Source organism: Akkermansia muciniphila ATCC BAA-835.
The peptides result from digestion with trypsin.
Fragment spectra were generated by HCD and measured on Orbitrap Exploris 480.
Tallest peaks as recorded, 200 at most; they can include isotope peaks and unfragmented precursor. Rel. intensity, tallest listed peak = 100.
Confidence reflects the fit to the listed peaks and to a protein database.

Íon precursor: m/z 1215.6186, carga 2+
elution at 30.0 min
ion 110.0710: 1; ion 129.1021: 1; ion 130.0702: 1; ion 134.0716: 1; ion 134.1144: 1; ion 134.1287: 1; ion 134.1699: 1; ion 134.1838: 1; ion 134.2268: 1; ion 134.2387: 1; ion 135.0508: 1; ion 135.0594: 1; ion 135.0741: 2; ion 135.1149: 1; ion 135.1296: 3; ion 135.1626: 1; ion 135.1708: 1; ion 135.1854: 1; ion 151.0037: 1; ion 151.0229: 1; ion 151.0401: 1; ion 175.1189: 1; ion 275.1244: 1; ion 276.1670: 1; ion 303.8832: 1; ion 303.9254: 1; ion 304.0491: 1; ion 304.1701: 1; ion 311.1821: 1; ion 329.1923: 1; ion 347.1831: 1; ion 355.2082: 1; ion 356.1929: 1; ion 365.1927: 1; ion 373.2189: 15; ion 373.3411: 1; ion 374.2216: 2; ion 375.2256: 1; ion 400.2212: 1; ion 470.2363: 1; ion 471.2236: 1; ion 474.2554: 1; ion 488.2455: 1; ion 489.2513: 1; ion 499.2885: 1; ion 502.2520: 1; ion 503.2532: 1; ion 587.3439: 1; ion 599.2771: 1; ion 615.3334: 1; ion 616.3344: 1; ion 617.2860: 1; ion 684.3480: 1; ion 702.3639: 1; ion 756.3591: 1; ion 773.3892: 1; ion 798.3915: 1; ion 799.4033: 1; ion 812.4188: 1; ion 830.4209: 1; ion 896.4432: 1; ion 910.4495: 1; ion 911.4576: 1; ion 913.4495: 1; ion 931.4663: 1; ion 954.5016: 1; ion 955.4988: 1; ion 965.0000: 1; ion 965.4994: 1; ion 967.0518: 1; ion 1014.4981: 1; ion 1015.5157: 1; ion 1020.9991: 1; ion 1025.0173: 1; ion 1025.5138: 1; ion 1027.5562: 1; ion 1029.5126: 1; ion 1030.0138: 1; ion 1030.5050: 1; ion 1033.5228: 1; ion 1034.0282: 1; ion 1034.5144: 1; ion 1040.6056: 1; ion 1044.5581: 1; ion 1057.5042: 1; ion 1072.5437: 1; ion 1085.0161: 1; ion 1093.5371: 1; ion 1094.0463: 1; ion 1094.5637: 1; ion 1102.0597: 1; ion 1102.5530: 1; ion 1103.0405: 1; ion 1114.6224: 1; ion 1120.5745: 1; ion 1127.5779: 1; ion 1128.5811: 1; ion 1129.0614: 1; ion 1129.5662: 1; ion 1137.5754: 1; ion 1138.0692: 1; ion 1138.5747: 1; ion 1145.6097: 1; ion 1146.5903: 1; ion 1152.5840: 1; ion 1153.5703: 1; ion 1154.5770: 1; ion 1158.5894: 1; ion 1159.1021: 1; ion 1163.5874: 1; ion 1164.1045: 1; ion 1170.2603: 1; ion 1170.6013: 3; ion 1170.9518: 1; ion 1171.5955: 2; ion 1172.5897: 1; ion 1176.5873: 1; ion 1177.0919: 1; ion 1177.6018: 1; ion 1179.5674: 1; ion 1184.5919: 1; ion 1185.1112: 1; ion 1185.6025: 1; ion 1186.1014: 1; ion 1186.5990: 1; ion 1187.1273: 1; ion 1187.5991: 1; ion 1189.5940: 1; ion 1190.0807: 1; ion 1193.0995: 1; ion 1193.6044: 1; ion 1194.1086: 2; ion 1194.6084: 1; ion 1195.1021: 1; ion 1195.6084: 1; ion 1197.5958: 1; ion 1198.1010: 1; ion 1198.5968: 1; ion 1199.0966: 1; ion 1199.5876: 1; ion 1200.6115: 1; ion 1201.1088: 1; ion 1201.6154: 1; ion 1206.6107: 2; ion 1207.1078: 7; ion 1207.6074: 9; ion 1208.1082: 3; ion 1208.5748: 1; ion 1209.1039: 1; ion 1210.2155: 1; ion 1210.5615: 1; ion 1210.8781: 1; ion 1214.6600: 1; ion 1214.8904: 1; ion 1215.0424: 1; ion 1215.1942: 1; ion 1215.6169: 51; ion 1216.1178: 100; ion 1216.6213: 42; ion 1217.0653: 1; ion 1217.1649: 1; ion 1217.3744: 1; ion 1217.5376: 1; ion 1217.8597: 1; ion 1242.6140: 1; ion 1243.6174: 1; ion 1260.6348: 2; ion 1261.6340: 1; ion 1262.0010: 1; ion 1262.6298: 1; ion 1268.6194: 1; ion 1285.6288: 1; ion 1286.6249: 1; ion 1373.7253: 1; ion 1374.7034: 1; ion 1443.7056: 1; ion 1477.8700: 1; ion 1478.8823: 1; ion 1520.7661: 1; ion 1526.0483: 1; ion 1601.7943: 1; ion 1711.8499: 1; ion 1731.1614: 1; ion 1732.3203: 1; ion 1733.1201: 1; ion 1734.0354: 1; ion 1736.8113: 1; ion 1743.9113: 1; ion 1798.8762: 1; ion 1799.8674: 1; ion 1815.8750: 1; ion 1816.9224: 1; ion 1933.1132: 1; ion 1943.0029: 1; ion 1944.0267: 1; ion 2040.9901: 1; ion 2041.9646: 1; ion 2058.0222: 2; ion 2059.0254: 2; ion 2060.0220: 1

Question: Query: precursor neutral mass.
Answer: By the relation M = (m/z − 1.00728) × 2, M is 2429.223 Da.

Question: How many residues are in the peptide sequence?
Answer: Residues: 20.

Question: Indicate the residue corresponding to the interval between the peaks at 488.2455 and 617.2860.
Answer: Between the peaks lies a gap of 129.0405, matching glutamate (E), for which the residue mass is 129.0426.

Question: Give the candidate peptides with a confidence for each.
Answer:
  NLHHISQTLTDLFHREDPTR	99%

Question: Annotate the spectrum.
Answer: 175.1189 is y1; 276.1670 is y2; 373.2189 is y3; 488.2455 is y4; 617.2860 is y5; 773.3892 is y6; 910.4495 is y7; 1170.6013 is y9; 1285.6288 is y10; 965.0000 is y16++; 1033.5228 is y17++; 1102.0597 is y18++; 1158.5894 is y19++; 365.1927 is b3; 502.2520 is b4; 615.3334 is b5; 702.3639 is b6; 830.4209 is b7; 931.4663 is b8; 1044.5581 is b9; 1145.6097 is b10; 1260.6348 is b11; 1373.7253 is b12; 1943.0029 is b16; 2058.0222 is b17; 1029.5126 is b17++; 355.2082 is y3-H2O; 356.1929 is y3-NH3; 470.2363 is y4-H2O; 471.2236 is y4-NH3; 599.2771 is y5-H2O; 756.3591 is y6-NH3; 1152.5840 is y9-H2O; 1153.5703 is y9-NH3; 1711.8499 is y14-NH3; 1798.8762 is y15-NH3; 1025.0173 is y17-NH3++; 1093.5371 is y18-NH3++; 347.1831 is b3-H2O; 812.4188 is b7-H2O; 1242.6140 is b11-H2O; 1243.6174 is b11-NH3; 2040.9901 is b17-NH3; 1020.9991 is b17-NH3++; 474.2554 is a4; 587.3439 is a5; 1206.6107 is precursor-H2O++; 1207.1078 is precursor-NH3++; 1215.6169 is precursor++; 275.1244 is HH internal; 110.0710 is H immonium; 374.2216 is y3 iso1; 375.2256 is y3 iso2; 489.2513 is y4 iso1; 503.2532 is b4 iso1; 616.3344 is b5 iso1; 911.4576 is y7 iso1; 965.4994 is y16++ iso1; 1025.5138 is y17-NH3++ iso1; 1030.0138 is b17++ iso1; 1034.0282 is y17++ iso1; 1094.0463 is y18-NH3++ iso1; 1102.5530 is y18++ iso1; 1154.5770 is y9-NH3 iso1; 1171.5955 is y9 iso1; 1172.5897 is y9 iso2; 1207.6074 is precursor-NH3++ iso1; 1208.1082 is precursor-NH3++ iso2; 1216.1178 is precursor++ iso1; 1216.6213 is precursor++ iso2; 1261.6340 is b11 iso1; 1262.6298 is b11 iso2; 1286.6249 is y10 iso1; 1799.8674 is y15-NH3 iso1; 2059.0254 is b17 iso1; 2060.0220 is b17 iso2

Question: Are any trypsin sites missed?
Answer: 1 left uncut: after R15.

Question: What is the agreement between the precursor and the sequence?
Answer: Referenced to the computed m/z of 1215.6173, the error is +1.1 ppm.

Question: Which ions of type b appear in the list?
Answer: b3, b4, b5, b6, b7, b8, b9, b10, b11, b12, b16 and b17.